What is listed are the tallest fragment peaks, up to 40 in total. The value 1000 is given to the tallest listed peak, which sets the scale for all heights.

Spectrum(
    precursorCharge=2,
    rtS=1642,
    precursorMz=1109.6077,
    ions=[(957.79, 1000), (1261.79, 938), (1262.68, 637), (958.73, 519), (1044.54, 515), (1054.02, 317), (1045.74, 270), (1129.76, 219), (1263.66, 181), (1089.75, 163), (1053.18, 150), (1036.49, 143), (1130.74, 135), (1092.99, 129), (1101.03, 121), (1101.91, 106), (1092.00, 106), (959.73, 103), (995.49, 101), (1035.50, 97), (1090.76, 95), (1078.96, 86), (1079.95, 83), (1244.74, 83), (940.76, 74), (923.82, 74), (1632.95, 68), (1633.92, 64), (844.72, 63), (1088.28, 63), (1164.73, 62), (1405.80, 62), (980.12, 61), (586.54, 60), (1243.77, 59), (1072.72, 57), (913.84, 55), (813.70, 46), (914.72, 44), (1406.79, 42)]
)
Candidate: KTRAEVKFEGDTLVNRIEL, probability 99%
Mods: none; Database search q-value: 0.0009; From protein: Green fluorescent protein (GFP, P42212); Protein positions: 107-125; Organism: Aequorea victoria; Measured neutral mass: 2217.201 Da; Order not fixed by the main ion series: K1-T2, R3-E5, V6-K7, F8-E9, G10-D11, T12-E18
Peaks accounted for:
- 957.79: y8
- 1129.76: y10
- 1405.80: y12
- 1632.95: y14
- 995.49: y17++
- 586.54: b5
- 813.70: b7
- 1089.75: b9
- 1261.79: b11
- 1044.54: b18++
- 940.76: y8-NH3
- 1243.77: b11-H2O
- 1244.74: b11-NH3
- 1101.03: precursor-H2O++
- 958.73: y8 M+1
- 1090.76: b9 M+1
- 1130.74: y10 M+1
- 1262.68: b11 M+1
- 1406.79: y12 M+1
- 1633.92: y14 M+1

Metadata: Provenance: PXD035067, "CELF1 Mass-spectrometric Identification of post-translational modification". Species: Homo sapiens. Recorded for this sample: strain: MCF-10A; material: cells, GFP-CELF1 immunoprecipitate gel band; genotype: overexpression of GFP-tagged wild-type CELF1; extract: chymotrypsin digest. The digesting enzyme was chymotrypsin. Instrument = Orbitrap Fusion Lumos; fragmentation = CID. Fragment masses are of low resolution, good to about 0.5 m/z.